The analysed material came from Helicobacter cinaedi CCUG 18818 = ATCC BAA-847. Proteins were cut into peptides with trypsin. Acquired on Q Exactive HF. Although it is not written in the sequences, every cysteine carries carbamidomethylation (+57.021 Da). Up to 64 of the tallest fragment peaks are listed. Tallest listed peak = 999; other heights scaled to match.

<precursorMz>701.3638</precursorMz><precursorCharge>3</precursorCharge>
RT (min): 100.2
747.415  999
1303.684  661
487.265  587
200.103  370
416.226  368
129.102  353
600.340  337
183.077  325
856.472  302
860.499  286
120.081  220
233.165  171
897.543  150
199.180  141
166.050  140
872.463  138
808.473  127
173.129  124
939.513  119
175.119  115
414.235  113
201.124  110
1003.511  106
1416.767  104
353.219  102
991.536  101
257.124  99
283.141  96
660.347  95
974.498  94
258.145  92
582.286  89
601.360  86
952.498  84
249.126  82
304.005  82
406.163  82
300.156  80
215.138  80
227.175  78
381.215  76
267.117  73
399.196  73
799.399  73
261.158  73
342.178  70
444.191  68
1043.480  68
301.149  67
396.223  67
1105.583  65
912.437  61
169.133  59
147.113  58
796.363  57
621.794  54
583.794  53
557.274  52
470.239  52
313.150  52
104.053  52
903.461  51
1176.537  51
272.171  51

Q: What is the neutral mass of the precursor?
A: From (m/z − 1.00728) × 3 we get 2101.070 Da.

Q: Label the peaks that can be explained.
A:
175.12 → y1 +R
416.23 → y4 +GPS
487.27 → y5 +A
747.42 → y7 +FI
860.50 → y8 +I
991.54 → y9 +M
1105.58 → y10 +N
1303.68 → y12 +PT
1416.77 → y13 +L
200.10 → b2 +AQ
257.12 → b3 +G
799.40 → b8
621.79 → b12++
342.18 → y3-NH3
399.20 → y4-NH3
470.24 → y5-NH3
183.08 → b2-NH3
233.17 → internal IF-CO
261.16 → internal IF
301.15 → internal N(deam)GK
313.15 → internal PTN
414.24 → internal N(deam)GKL
444.19 → internal PTNM
557.27 → internal PTNMI
104.05 → imm. M
120.08 → imm. F

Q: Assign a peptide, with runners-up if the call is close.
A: AQGEN(deam)GKLPTNMIFIAGPSR, 0.90

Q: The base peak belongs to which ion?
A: The signal at m/z 747.415 is annotated y7: the last 7 residues (FIAGPSR), charge 1+.

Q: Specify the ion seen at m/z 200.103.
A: That's b2 at m/z 200.103, in other words the first 2 residues (AQ), charge 1+.

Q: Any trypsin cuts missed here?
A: Missed after K7; count 1.